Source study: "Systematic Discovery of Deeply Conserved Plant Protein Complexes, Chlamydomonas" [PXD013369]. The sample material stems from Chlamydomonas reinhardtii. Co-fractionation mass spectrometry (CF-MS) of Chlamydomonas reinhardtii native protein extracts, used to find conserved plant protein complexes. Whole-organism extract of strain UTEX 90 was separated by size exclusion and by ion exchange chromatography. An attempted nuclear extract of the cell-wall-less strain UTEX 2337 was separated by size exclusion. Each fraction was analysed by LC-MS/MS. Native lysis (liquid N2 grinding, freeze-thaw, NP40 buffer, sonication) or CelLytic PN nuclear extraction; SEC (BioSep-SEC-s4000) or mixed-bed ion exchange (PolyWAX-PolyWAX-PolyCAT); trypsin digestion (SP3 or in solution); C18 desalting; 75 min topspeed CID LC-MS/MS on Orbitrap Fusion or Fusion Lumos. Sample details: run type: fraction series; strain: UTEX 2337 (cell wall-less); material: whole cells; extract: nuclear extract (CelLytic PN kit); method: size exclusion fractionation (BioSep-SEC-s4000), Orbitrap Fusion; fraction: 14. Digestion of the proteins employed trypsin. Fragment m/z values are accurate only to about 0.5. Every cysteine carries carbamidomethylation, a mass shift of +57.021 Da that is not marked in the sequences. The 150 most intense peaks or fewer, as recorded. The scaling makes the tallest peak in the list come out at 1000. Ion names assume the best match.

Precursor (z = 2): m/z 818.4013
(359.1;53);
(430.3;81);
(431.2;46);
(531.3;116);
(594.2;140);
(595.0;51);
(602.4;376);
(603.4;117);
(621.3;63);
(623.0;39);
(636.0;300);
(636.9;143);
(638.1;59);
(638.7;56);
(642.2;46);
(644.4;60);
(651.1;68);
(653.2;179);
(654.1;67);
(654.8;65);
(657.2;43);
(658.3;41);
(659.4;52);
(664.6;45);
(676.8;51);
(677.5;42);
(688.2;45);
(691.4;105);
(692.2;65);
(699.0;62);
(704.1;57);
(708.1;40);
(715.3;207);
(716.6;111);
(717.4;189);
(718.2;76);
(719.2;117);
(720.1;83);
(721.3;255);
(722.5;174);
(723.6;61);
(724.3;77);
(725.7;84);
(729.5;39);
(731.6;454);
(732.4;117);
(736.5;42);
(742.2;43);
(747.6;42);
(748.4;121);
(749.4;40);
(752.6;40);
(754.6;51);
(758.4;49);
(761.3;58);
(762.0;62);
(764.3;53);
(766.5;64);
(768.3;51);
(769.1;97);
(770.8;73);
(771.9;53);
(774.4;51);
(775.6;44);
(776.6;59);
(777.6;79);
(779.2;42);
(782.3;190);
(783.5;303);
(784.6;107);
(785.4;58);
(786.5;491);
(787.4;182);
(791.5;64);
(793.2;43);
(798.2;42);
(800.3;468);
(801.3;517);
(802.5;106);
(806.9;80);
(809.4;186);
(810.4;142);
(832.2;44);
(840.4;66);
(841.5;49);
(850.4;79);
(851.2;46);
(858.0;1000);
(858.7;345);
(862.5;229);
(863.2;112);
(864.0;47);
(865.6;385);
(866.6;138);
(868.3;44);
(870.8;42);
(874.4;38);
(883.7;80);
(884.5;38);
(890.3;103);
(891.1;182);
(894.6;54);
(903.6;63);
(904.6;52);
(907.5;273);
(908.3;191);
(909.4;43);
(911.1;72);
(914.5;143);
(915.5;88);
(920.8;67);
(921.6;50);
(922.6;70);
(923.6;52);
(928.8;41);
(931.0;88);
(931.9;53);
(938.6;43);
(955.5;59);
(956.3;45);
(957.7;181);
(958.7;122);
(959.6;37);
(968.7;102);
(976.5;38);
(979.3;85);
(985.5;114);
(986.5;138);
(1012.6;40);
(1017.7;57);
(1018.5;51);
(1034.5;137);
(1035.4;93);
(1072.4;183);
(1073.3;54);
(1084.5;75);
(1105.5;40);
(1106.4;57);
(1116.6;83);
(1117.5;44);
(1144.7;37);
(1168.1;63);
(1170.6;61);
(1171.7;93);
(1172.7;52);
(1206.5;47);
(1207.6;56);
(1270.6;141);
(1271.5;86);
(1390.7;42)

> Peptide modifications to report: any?
Yes, it has oxidation on M4 and oxidation on M5.

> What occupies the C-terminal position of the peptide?
Arginine, i.e. R.

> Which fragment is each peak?
430.3 y4; 531.3 y5 +T; 602.4 y6 +A; 715.3 y7 +I; 786.5 y8 +A; 914.5 y9 +Q; 985.5 y10 +A; 1170.6 y12 +GQ; 850.4 b9; 1034.5 b11 +AI; 1105.5 b12 +A; 1206.5 b13 +T; 1390.7 b15 +AL; 809.4 precursor-H2O^2; 603.4 y6 iso1; 787.4 y8 iso1; 851.2 b9 iso1; 915.5 y9 iso1; 1035.4 b11 iso1

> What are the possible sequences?
GGGM(+15.99)M(+15.99)GQAQAIATALAR - very high

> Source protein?
Small ribosomal subunit protein uS9c (CHLRE_02g106750v5, A0A2K3E2Q3), residues 377 to 393.